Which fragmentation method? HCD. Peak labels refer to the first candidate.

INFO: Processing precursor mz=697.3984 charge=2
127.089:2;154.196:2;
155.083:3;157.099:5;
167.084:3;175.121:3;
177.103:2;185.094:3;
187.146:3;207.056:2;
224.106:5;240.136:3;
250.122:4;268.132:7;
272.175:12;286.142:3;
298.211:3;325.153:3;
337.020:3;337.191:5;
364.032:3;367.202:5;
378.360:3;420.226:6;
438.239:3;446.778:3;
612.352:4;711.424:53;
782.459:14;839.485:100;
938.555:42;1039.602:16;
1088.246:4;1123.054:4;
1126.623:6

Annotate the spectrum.
175.121	y1
272.175	y2
711.424	y6
782.459	y7
839.485	y8
938.555	y9
1039.602	y10
612.352	y12^2
337.191	b4-H2O
438.239	b5-H2O
127.089	internal-GP-CO
155.083	internal-GP
157.099	internal-VG
167.084	internal-PS-H2O
185.094	internal-PS
268.132	internal-PST-H2O
286.142	internal-PST

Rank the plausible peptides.
1. LGPSTVGAPQTLPR [firm, 99%]

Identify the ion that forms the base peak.
You are looking at y8 at m/z 839.485, which corresponds to the last 8 residues (GAPQTLPR), charge 1+.

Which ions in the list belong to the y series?
y1, y2, y6, y7, y8, y9, y10 and y12.